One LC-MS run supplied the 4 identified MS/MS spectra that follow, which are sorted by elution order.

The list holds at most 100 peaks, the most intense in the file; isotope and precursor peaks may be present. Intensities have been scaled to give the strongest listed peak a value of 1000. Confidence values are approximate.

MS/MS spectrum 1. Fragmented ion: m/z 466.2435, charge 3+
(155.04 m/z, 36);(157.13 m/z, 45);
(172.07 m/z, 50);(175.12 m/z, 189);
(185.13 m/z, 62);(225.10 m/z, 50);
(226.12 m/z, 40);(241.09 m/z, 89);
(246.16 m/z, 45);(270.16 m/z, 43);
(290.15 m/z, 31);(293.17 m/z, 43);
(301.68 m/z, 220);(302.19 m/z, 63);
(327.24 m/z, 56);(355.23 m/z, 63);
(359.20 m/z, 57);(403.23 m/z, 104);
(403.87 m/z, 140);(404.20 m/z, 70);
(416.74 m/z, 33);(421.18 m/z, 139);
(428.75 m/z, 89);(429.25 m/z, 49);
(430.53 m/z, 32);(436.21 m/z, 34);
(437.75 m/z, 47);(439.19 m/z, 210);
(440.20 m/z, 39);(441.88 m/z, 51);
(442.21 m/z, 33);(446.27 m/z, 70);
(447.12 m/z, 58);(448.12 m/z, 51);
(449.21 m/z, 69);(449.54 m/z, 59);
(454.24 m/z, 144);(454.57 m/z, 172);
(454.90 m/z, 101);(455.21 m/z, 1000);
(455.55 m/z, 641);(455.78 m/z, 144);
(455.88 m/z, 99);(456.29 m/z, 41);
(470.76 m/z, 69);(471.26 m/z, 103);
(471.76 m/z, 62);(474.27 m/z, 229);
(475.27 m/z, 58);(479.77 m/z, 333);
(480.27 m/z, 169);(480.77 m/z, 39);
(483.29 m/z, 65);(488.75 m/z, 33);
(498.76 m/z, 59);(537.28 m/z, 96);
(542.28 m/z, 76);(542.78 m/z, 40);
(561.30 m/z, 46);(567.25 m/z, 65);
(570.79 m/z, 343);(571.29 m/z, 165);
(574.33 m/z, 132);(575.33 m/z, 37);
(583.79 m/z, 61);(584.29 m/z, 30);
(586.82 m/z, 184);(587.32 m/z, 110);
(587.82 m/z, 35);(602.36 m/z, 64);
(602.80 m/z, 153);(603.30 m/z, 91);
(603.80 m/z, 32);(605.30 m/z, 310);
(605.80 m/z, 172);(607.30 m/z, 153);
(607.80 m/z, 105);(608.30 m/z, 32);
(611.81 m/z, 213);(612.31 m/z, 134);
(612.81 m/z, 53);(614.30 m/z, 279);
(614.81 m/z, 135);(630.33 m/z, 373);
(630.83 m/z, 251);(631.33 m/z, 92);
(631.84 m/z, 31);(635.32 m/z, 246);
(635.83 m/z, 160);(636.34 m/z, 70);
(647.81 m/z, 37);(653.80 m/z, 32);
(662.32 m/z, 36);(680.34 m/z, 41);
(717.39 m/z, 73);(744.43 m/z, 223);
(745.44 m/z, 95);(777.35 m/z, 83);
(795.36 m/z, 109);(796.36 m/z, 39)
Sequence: HSVDQLDKALDR
P(correct): 99%
Explained peaks: y1 at 175.12; b2 at 225.10; y2 at 290.15; y5-NH3++ at 293.17; y5++ at 301.68; y5++ 13C at 302.19; y6++ at 359.20; y3 at 403.23; b4-H2O at 421.18; b4 at 439.19; b4 13C at 440.20; y8-H2O++ at 470.76; y8-NH3++ at 471.26; y8-NH3++ 13C at 471.76; y4 at 474.27; y4 13C at 475.27; y8++ at 479.77; y8++ 13C at 480.27; y8++ 13C2 at 480.77; b9-H2O++ at 488.75; y9++ at 537.28; b5 at 567.25; y10++ at 586.82; y10++ 13C at 587.32; y10++ 13C2 at 587.82; y5 at 602.36; b11-H2O++ at 602.80; b11-H2O++ 13C at 603.30; b11-H2O++ 13C2 at 603.80; b11++ at 611.81; b11++ 13C at 612.31; b11++ 13C2 at 612.81; y11++ at 630.33; y11++ 13C at 630.83; y11++ 13C2 at 631.33; y11++ 13C3 at 631.84; b6-H2O at 662.32; b6 at 680.34; y6 at 717.39; b7-H2O at 777.35; b7 at 795.36; b7 13C at 796.36

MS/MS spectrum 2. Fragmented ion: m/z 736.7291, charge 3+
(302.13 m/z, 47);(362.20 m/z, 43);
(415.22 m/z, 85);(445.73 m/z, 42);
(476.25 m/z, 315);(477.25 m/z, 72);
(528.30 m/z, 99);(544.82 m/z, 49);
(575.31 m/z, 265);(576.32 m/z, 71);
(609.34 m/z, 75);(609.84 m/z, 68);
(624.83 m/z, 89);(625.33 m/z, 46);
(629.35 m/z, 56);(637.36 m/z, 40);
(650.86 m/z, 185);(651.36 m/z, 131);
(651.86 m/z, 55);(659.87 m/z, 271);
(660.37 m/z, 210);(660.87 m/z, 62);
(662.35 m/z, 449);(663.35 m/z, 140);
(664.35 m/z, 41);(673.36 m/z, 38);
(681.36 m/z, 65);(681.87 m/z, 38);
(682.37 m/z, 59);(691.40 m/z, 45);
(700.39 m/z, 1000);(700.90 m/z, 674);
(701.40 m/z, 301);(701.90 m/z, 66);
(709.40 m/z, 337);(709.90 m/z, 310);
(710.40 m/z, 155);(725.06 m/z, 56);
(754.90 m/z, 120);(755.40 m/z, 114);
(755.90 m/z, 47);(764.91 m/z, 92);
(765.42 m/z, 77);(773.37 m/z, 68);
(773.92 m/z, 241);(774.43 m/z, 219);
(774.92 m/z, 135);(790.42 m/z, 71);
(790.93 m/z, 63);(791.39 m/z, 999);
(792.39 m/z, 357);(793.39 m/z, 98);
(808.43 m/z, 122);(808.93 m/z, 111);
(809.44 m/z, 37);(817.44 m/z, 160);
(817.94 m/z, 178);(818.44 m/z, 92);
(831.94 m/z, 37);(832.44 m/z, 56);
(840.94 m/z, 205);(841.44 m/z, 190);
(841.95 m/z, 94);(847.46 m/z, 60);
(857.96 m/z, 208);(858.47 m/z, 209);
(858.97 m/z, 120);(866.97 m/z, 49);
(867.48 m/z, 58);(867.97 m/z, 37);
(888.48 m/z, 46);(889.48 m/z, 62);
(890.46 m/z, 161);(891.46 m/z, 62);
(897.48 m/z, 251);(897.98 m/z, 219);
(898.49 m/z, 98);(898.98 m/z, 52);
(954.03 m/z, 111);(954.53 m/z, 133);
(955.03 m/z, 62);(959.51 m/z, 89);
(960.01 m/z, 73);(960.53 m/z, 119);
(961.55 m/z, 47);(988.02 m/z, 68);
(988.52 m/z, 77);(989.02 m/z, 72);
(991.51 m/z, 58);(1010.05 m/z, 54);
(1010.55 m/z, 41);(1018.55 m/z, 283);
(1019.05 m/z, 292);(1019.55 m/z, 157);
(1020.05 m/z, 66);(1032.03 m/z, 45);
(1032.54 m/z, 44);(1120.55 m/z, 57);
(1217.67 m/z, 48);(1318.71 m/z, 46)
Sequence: TAEIITAFLKETVESVNAGSK
P(correct): 99%
Explained peaks: b3 at 302.13; y4 at 362.20; b4 at 415.22; y9++ at 445.73; y5 at 476.25; y5 13C at 477.25; b5 at 528.30; b10++ at 544.82; y6 at 575.31; y6 13C at 576.32; b11++ at 609.34; b11++ 13C at 609.84; y12++ at 624.83; y12++ 13C at 625.33; b6 at 629.35; b12-H2O++ at 650.86; b12-H2O++ 13C at 651.36; b12-H2O++ 13C2 at 651.86; b12++ at 659.87; b12++ 13C at 660.37; b12++ 13C2 at 660.87; y7 at 662.35; y7 13C at 663.35; y7 13C2 at 664.35; y13++ at 681.36; y13++ 13C at 681.87; y13++ 13C2 at 682.37; b7 at 700.39; b7 13C at 701.40; b13++ at 709.40; b13++ 13C at 709.90; b13++ 13C2 at 710.40; y14++ at 754.90; y14++ 13C at 755.40; y14++ 13C2 at 755.90; b14-H2O++ at 764.91; b14-H2O++ 13C at 765.42; y8-H2O at 773.37; b14++ at 773.92; b14++ 13C at 774.43; b14++ 13C2 at 774.92; y15++ at 790.42; y15++ 13C at 790.93; y8 at 791.39; y8 13C at 792.39; y8 13C2 at 793.39; b15-H2O++ at 808.43; b15-H2O++ 13C at 808.93; b15-H2O++ 13C2 at 809.44; b15++ at 817.44; b15++ 13C at 817.94; b15++ 13C2 at 818.44; y16-H2O++ at 831.94; y16-NH3++ at 832.44; y16++ at 840.94; y16++ 13C at 841.44; y16++ 13C2 at 841.95; b8 at 847.46; b16-H2O++ at 857.96; b16-H2O++ 13C at 858.47; b16-H2O++ 13C2 at 858.97; b16++ at 866.97; b16++ 13C at 867.48; b16++ 13C2 at 867.97; y17-H2O++ at 888.48; y9 at 890.46; y9 13C at 891.46; y17++ at 897.48; y17++ 13C at 897.98; y17++ 13C2 at 898.49; y17++ 13C3 at 898.98; y18++ at 954.03; y18++ 13C at 954.53; y18++ 13C2 at 955.03; b18++ at 959.51; b18++ 13C at 960.01; b9 at 960.53; b19++ at 988.02; b19++ 13C at 988.52; b19++ 13C2 at 989.02; y10 at 991.51; y19++ at 1018.55; y19++ 13C at 1019.05; y19++ 13C2 at 1019.55; y19++ 13C3 at 1020.05; y11 at 1120.55; b11 at 1217.67; b12 at 1318.71

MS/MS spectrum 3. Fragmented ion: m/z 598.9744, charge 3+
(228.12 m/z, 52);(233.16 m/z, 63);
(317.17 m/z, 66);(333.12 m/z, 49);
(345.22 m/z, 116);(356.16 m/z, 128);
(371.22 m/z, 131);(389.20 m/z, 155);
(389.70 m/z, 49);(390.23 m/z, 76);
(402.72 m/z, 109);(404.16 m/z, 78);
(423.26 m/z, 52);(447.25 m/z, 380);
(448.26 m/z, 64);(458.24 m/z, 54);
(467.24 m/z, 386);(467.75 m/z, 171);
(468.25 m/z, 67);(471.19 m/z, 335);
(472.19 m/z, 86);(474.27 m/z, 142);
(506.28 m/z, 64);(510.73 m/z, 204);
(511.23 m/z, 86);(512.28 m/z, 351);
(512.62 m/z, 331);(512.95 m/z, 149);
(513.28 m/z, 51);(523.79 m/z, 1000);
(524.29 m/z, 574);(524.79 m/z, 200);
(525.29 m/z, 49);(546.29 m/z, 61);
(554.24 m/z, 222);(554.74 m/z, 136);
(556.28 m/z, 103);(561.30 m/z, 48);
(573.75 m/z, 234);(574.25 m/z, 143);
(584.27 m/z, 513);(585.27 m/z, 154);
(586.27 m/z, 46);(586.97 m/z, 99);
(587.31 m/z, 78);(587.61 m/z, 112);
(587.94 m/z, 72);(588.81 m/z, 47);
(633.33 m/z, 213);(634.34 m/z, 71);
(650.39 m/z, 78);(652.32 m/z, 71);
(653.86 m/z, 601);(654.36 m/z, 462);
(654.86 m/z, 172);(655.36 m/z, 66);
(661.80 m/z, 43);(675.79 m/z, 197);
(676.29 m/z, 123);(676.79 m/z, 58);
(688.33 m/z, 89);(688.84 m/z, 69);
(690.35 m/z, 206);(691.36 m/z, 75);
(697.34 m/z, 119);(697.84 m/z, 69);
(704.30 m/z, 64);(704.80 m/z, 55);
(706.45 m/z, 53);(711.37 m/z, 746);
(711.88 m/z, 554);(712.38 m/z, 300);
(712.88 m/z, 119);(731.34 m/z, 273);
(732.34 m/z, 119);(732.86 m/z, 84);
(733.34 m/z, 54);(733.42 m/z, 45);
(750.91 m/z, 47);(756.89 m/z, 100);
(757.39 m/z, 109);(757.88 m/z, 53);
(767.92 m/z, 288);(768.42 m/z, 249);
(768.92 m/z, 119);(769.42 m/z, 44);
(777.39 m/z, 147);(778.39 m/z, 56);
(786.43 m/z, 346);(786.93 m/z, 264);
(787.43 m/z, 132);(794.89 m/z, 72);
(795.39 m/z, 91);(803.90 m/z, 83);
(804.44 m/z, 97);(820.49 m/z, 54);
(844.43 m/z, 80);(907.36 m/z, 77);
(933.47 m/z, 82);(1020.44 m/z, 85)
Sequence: EMLDLFLEAMKEGLR
P(correct): 99%
Explained peaks: y3 at 345.22; b3-H2O at 356.16; y7++ at 402.72; y8-H2O++ at 458.24; y8++ at 467.24; y8++ 13C at 467.75; y8++ 13C2 at 468.25; b4-H2O at 471.19; b4-H2O 13C at 472.19; y4 at 474.27; y13+++ at 512.28; y13+++ 13C at 512.62; y13+++ 13C2 at 512.95; y13+++ 13C3 at 513.28; y9++ at 523.79; y9++ 13C at 524.29; y9++ 13C2 at 524.79; y9++ 13C3 at 525.29; b5-H2O at 584.27; b5-H2O 13C at 585.27; b5-H2O 13C2 at 586.27; b11-H2O++ at 652.32; y11++ at 653.86; y11++ 13C at 654.36; y11++ 13C2 at 654.86; y11++ 13C3 at 655.36; y12++ at 711.37; y12++ 13C at 711.88; y12++ 13C2 at 712.38; y12++ 13C3 at 712.88; b6-H2O at 731.34; b6-H2O 13C at 732.34; y13++ at 767.92; y13++ 13C at 768.42; y13++ 13C2 at 768.92; y13++ 13C3 at 769.42; y7-H2O at 786.43; y7-H2O 13C at 787.43; y7 at 804.44; b7-H2O at 844.43

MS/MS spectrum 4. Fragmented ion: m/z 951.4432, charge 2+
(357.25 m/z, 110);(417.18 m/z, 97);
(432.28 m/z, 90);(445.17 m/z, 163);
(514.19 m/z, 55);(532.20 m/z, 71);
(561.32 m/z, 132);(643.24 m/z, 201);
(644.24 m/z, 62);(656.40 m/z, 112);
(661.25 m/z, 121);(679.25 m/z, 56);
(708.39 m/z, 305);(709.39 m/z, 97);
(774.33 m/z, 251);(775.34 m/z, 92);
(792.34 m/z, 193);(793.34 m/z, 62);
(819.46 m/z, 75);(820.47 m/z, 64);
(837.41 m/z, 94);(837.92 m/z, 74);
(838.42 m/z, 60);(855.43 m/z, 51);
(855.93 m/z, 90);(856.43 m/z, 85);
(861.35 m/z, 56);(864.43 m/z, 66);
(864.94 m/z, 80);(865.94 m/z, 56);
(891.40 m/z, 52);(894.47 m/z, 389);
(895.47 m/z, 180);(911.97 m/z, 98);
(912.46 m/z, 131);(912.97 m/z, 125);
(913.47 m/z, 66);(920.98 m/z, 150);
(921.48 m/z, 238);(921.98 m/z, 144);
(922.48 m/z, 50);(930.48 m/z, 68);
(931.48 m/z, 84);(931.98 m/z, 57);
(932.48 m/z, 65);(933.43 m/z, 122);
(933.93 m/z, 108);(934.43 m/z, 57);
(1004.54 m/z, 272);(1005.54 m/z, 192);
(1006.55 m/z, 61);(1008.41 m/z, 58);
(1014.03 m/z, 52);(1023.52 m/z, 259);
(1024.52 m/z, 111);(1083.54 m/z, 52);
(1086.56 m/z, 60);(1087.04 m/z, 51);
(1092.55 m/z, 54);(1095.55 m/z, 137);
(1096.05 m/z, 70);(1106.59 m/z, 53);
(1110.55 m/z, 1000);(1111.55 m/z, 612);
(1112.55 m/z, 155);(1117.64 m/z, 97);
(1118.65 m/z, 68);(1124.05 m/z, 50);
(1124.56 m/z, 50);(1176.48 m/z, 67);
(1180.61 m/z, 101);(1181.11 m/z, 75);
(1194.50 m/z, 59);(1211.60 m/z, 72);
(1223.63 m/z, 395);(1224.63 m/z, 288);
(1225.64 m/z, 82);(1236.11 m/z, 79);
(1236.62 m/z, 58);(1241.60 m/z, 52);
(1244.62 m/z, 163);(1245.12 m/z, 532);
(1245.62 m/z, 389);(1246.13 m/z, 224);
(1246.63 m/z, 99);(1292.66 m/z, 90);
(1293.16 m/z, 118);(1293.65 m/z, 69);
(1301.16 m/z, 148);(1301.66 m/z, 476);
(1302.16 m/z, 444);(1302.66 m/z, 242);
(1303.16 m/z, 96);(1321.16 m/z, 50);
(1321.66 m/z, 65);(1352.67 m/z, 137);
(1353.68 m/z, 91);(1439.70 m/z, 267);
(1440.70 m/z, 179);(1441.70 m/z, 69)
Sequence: EEGFSEISEWFETLAK
P(correct): 99%
Explained peaks: y4 at 432.28; b4-H2O at 445.17; b5-H2O at 532.20; y5 at 561.32; b6-H2O at 661.25; b6 at 679.25; y6 at 708.39; y6 13C at 709.39; b7-H2O at 774.33; b7-H2O 13C at 775.34; b7 at 792.34; b7 13C at 793.34; y7 at 894.47; y7 13C at 895.47; b9 at 1008.41; y8 at 1023.52; y8 13C at 1024.52; y9-H2O at 1092.55; y9 at 1110.55; y9 13C at 1111.55; y9 13C2 at 1112.55; b10-H2O at 1176.48; b10 at 1194.50; y10 at 1223.63; y10 13C at 1224.63; y10 13C2 at 1225.64; y11 at 1352.67; y11 13C at 1353.68; y12 at 1439.70; y12 13C at 1440.70; y12 13C2 at 1441.70

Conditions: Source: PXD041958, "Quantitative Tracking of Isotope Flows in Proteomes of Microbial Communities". Chemoautotrophic acid mine drainage biofilms grown in laboratory bioreactors with (15NH4)2SO4 as nitrogen source; whole-cell protein extract digested and analysed by LC-MS/MS on an LTQ Orbitrap Velos with Orbitrap MS2. For digestion, trypsin was used. Instrument and fragmentation method: LTQ Orbitrap Velos, CID.